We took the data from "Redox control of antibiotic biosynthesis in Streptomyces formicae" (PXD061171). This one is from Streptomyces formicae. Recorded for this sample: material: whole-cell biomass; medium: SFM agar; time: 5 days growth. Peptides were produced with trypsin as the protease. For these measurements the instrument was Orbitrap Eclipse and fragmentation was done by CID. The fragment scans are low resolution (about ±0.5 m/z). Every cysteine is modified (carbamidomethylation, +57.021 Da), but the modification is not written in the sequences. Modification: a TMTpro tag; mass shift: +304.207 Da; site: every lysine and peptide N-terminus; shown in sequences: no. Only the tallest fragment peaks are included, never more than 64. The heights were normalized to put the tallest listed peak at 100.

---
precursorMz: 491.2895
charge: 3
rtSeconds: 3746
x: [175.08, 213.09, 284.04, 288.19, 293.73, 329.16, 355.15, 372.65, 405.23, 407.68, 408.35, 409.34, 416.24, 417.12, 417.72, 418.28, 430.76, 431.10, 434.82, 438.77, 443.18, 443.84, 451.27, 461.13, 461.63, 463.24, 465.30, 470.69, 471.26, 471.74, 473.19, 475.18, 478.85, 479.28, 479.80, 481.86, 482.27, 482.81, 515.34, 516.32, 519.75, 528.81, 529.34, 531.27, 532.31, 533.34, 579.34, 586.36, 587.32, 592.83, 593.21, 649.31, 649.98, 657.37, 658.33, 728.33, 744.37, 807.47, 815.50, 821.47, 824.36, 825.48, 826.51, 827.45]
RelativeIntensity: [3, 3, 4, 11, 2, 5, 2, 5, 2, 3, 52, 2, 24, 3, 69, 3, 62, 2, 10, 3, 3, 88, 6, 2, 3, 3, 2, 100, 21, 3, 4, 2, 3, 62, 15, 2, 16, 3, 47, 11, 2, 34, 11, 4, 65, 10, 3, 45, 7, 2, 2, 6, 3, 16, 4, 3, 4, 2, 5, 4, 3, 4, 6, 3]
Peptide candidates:
1) VAGLLGAAEGPGR - 35%
2) VAGLLAGAEGPGR - 15%
Two adjacent residues could be the other way round.
Neutral mass: 1470.847 Da
Peaks accounted for for the leading candidate:
m/z 175.08: y1
m/z 293.73: y6++
m/z 408.35: b6++
m/z 434.82: b7-H2O++
m/z 443.84: b7++
m/z 470.69: y10++
m/z 479.28: b8++
m/z 515.34: y5
m/z 516.32: y5 13C
m/z 532.31: b3
m/z 533.34: b3 13C
m/z 586.36: y6
m/z 587.32: y6 13C
m/z 657.37: y7
m/z 658.33: y7 13C
m/z 815.50: b6